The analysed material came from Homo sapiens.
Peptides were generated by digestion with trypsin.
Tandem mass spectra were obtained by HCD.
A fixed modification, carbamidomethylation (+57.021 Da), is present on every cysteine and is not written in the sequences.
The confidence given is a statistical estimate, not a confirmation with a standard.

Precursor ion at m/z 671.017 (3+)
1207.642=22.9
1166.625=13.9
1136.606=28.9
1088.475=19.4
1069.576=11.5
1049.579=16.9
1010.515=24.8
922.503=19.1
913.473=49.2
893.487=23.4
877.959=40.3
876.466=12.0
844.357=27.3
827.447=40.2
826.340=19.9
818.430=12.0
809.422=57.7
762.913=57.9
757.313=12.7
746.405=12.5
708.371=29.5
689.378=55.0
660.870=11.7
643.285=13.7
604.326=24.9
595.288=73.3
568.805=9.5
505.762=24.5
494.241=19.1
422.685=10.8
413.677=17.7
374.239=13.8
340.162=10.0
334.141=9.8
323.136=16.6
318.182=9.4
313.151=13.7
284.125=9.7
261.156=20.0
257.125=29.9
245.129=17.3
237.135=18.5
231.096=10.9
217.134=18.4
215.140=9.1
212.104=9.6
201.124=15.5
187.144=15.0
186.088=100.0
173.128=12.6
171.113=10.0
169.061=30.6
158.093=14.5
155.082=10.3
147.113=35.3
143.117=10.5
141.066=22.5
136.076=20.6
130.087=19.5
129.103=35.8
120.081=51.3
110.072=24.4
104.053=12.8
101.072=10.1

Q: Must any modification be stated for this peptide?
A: Nope.

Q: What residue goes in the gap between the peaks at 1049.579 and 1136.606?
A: Taking the difference yields 87.027, in agreement with serine (S), residue mass 87.032.

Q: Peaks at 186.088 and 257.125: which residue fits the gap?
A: The distance between the peaks is 71.037, which fits the residue mass of alanine (A), 71.037.

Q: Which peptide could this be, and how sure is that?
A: ANATEFGLASGVFTRDINK, probability 0.99

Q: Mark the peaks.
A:
147.113	y1
261.156	y2
374.239	y3
893.487	y7
1049.579	y9
1136.606	y10
568.805	y10++
1207.642	y11
604.326	y11++
660.870	y12++
689.378	y13++
762.913	y14++
877.959	y16++
913.473	y17++
186.088	b2
257.125	b3
129.103	y1-H2O
130.087	y1-NH3
876.466	y7-NH3
818.430	y15-H2O++
169.061	b2-NH3
340.162	b4-H2O
158.093	a2
143.117	internal GL-CO
171.113	internal GL
231.096	internal TE
318.182	internal FGL
334.141	internal EFG
120.081	imm(F)

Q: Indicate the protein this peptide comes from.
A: Cytosolic 10-formyltetrahydrofolate dehydrogenase (ALDH1L1, O75891), residues 827 to 845.

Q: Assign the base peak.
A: mz=186.088; ion=b2; description=the first 2 residues (AN), charge 1+

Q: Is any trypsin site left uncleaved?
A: The chain stayed uncut after R15, which makes 1.